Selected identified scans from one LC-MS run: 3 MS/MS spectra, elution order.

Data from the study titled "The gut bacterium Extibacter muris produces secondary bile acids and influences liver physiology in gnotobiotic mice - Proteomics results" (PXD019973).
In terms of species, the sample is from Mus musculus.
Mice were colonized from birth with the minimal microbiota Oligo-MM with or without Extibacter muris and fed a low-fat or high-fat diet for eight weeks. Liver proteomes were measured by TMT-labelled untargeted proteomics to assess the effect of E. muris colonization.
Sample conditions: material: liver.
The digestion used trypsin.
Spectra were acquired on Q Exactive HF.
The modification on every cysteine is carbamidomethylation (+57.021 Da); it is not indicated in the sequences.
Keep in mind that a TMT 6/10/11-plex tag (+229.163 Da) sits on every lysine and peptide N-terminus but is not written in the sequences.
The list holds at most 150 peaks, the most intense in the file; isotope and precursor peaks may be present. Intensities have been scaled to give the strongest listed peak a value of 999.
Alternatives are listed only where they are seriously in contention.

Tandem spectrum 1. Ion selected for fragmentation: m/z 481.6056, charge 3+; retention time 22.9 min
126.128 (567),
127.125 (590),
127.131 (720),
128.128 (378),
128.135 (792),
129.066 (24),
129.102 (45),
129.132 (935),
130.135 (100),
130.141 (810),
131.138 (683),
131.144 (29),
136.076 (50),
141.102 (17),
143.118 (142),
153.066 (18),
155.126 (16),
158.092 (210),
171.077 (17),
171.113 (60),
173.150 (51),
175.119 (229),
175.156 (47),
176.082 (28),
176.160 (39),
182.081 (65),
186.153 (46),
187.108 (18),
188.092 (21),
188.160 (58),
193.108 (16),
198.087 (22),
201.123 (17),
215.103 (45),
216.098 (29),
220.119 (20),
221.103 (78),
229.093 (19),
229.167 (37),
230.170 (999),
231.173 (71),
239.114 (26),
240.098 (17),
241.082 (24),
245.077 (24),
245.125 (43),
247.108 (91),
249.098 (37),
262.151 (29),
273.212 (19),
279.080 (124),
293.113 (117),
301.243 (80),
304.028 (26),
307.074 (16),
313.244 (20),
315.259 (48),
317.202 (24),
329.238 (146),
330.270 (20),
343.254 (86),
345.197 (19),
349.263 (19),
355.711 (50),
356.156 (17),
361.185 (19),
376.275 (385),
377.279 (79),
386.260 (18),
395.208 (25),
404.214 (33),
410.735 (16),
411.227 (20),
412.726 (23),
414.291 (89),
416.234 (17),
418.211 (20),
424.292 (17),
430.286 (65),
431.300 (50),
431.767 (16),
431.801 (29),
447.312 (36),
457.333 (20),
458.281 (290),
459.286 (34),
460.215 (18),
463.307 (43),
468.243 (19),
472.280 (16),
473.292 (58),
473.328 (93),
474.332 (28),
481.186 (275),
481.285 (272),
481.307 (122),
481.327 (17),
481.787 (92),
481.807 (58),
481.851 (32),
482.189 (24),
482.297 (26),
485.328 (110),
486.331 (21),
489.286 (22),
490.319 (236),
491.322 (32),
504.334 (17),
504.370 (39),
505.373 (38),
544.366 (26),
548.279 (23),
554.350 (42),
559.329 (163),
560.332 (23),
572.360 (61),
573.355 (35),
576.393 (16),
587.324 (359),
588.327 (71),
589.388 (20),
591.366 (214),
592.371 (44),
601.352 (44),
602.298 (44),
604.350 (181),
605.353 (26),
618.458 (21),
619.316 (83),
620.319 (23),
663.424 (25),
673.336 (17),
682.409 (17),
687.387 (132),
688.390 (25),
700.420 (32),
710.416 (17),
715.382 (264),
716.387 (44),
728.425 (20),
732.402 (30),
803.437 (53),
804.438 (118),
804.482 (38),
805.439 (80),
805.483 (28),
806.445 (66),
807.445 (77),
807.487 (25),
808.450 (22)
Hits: {"VEEQHTNK": "near certain, 99%"}
Mass error: +1.3 ppm; Backbone bonds with an ion: 7 of 7; Precursor neutral mass: 1441.795 Da
Ion assignments:
m/z 126.128: tag reporter
m/z 127.125: tag reporter
m/z 127.131: tag reporter
m/z 128.128: tag reporter
m/z 128.135: tag reporter
m/z 129.132: tag reporter
m/z 130.135: tag reporter
m/z 130.141: tag reporter
m/z 131.138: tag reporter
m/z 131.144: tag reporter
m/z 230.170: whole tag
m/z 231.173: whole tag 13C
m/z 301.243: a1
m/z 329.238: b1
m/z 355.711: y4-18^2
m/z 376.275: y1
m/z 377.279: y1 13C
m/z 418.211: b5-17^2
m/z 430.286: a2
m/z 458.281: b2
m/z 459.286: b2 13C
m/z 468.243: b6-18^2
m/z 473.292: y2-17
m/z 490.319: y2
m/z 491.322: y2 13C
m/z 559.329: a3
m/z 560.332: a3 13C
m/z 573.355: y3-18
m/z 587.324: b3
m/z 588.327: b3 13C
m/z 591.366: y3
m/z 592.371: y3 13C
m/z 687.387: a4
m/z 688.390: a4 13C
m/z 710.416: y4-18
m/z 715.382: b4
m/z 716.387: b4 13C
m/z 728.425: y4

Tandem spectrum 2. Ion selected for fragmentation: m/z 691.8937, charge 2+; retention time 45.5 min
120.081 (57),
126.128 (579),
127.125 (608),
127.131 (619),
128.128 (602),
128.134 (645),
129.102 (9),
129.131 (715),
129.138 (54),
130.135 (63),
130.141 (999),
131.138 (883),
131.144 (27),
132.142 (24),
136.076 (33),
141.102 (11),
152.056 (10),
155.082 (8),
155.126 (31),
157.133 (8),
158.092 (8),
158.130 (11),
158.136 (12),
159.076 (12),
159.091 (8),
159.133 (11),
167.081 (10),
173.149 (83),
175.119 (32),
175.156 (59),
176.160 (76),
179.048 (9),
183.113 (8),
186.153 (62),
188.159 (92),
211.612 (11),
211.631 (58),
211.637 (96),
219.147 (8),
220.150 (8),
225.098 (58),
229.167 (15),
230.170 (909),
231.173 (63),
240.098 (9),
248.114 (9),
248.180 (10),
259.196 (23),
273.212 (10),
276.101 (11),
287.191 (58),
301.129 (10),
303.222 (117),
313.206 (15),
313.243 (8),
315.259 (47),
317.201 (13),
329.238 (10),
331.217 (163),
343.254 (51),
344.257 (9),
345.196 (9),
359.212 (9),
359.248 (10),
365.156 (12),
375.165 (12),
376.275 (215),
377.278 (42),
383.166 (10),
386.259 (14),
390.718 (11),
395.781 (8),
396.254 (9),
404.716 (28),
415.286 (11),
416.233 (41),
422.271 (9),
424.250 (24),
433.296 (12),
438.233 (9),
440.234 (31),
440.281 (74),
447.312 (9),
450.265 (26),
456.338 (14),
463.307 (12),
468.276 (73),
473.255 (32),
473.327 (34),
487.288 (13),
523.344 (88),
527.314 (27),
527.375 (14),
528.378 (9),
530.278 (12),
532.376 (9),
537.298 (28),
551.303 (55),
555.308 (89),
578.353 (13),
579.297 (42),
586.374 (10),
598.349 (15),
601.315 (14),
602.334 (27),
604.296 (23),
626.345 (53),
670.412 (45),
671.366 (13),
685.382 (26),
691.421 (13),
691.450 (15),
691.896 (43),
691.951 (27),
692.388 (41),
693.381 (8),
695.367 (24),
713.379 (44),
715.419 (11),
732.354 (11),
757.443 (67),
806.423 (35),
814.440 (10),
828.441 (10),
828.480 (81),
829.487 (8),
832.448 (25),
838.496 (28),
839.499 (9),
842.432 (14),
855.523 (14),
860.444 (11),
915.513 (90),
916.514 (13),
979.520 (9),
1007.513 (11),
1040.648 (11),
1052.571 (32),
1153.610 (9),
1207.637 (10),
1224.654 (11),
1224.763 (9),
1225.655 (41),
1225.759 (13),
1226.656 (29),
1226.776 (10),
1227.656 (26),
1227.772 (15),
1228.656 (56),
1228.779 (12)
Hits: {"THSASFFK": "near certain, 99%"}
Mass error: -2.3 ppm; Backbone bonds with an ion: 7 of 7; Precursor neutral mass: 1381.773 Da
Ion assignments:
m/z 120.081: imm F
m/z 126.128: tag reporter
m/z 127.125: tag reporter
m/z 127.131: tag reporter
m/z 128.128: tag reporter
m/z 128.134: tag reporter
m/z 129.131: tag reporter
m/z 129.138: tag reporter
m/z 130.135: tag reporter
m/z 130.141: tag reporter
m/z 131.138: tag reporter
m/z 131.144: tag reporter
m/z 132.142: tag reporter 13C
m/z 230.170: whole tag
m/z 231.173: whole tag 13C
m/z 303.222: a1
m/z 331.217: b1
m/z 359.248: y1-17
m/z 376.275: y1
m/z 377.278: y1 13C
m/z 383.166: int HSAS
m/z 440.281: a2
m/z 450.265: b2-18
m/z 468.276: b2
m/z 523.344: y2
m/z 527.314: a3
m/z 537.298: b3-18
m/z 555.308: b3
m/z 598.349: a4
m/z 626.345: b4
m/z 670.412: y3
m/z 685.382: a5
m/z 691.896: precursor^2
m/z 695.367: b5-18
m/z 713.379: b5
m/z 757.443: y4
m/z 828.480: y5
m/z 829.487: y5 13C
m/z 832.448: a6
m/z 842.432: b6-18
m/z 860.444: b6
m/z 915.513: y6
m/z 916.514: y6 13C
m/z 979.520: a7
m/z 1007.513: b7
m/z 1052.571: y7

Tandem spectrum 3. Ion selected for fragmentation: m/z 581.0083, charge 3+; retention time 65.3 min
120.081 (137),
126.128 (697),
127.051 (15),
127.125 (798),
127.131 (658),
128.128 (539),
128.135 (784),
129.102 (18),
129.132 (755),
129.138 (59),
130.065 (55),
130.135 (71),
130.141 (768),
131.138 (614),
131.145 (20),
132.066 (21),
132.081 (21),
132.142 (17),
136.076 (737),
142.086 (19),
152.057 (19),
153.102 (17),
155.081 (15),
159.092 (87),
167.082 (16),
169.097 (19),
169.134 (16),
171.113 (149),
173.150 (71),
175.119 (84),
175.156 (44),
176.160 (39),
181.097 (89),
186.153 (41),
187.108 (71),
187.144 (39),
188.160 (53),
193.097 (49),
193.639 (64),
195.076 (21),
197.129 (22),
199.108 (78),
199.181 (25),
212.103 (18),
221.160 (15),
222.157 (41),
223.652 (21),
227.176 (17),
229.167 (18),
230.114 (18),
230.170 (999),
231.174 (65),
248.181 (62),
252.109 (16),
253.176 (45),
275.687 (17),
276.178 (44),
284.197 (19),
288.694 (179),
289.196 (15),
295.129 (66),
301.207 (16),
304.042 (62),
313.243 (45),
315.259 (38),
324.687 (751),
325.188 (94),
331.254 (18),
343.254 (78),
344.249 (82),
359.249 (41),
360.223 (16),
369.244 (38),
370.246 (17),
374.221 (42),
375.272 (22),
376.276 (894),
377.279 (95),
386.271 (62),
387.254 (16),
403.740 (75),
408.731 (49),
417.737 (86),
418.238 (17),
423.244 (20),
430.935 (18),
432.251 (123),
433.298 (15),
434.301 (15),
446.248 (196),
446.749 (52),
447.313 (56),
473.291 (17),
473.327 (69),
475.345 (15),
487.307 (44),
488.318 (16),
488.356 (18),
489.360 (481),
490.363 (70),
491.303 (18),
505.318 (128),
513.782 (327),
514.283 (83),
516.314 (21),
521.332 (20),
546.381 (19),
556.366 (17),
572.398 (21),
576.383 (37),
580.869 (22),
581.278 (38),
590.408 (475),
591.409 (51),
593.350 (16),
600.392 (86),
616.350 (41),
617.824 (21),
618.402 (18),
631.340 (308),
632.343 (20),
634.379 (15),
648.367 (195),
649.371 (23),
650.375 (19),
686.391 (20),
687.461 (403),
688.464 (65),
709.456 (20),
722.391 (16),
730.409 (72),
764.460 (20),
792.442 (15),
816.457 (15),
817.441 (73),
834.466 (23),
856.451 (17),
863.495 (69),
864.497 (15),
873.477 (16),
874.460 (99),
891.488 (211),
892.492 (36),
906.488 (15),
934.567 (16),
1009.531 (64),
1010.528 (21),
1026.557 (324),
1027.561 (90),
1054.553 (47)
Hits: {"RFDVSGYPTLK": "near certain, 99%"}
Mass error: +3.1 ppm; Backbone bonds with an ion: 9 of 10; Precursor neutral mass: 1740.003 Da
Ion assignments:
m/z 120.081: imm F
m/z 126.128: tag reporter
m/z 127.125: tag reporter
m/z 127.131: tag reporter
m/z 128.128: tag reporter
m/z 128.135: tag reporter
m/z 129.132: tag reporter
m/z 129.138: tag reporter
m/z 130.135: tag reporter
m/z 130.141: tag reporter
m/z 131.138: tag reporter
m/z 131.145: tag reporter
m/z 136.076: imm Y
m/z 169.097: int VS-18
m/z 171.113: int PT-28
m/z 181.097: int PT-18
m/z 187.108: int VS
m/z 193.639: b1^2
m/z 199.108: int PT
m/z 230.170: whole tag
m/z 231.174: whole tag 13C
m/z 324.687: b3^2
m/z 325.188: b3^2 13C
m/z 359.249: y1-17
m/z 374.221: b4^2
m/z 376.276: y1
m/z 377.279: y1 13C
m/z 386.271: b1
m/z 408.731: b5-18^2
m/z 417.737: b5^2
m/z 418.238: b5^2 13C
m/z 446.248: b6^2
m/z 446.749: b6^2 13C
m/z 489.360: y2
m/z 490.363: y2 13C
m/z 516.314: b2-17
m/z 572.398: y3-18
m/z 590.408: y3
m/z 591.409: y3 13C
m/z 617.824: b9-18^2
m/z 631.340: b3-17
m/z 632.343: b3-17 13C
m/z 648.367: b3
m/z 649.371: b3 13C
m/z 650.375: b3 13C2
m/z 687.461: y4
m/z 688.464: y4 13C
m/z 730.409: b4-17
m/z 816.457: b5-18
m/z 817.441: b5-17
m/z 834.466: b5
m/z 863.495: a6
m/z 864.497: a6 13C
m/z 873.477: b6-18
m/z 874.460: b6-17
m/z 891.488: b6
m/z 892.492: b6 13C
m/z 1026.557: a7
m/z 1027.561: a7 13C
m/z 1054.553: b7